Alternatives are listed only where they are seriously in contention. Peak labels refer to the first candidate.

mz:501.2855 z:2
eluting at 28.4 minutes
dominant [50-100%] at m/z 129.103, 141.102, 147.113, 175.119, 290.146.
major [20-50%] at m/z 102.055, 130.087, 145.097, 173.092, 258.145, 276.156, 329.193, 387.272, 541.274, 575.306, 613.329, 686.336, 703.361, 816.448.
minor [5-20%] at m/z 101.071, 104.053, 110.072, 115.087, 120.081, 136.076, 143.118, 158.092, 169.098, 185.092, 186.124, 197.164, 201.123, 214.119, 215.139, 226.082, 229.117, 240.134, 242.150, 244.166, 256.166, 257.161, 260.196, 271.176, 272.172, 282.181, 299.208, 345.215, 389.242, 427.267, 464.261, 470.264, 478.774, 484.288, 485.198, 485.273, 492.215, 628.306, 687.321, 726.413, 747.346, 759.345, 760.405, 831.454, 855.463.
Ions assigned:
y1: 147.113
y2: 276.156
y3: 389.242
y5: 575.306
y6: 703.361
y7: 816.448
b2: 299.208
b3: 427.267
b4: 484.288
b5: 613.329
b6: 726.413
b7: 855.463
y1-H2O: 129.103
y1-NH3: 130.087
y2-H2O: 258.145
y6-NH3: 686.336
b2-NH3: 282.181
Q immonium: 101.071
E immonium: 102.055
Best candidate: K[+57.0215]LQGELEK (fairly confident) or [+57.0215]-KLQGELEK (doubtful)
The site of the modification is ambiguous.
Theoretical neutral mass: 1000.5553 Da | Share of listed intensity explained: 37% | Bonds covered: 7 of 7 | Source protein: Prefoldin subunit 6 (PFDN6, A0A8V0X6F4) | Location: 44-51 | Organism: Gallus gallus | Measured neutral mass: 1000.556 Da

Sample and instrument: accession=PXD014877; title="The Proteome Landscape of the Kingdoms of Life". Recorded for this sample: organism: Gallus gallus; fraction: high-pH fraction 7. The enzyme used for digestion was trypsin. Measured on Q Exactive (HCD).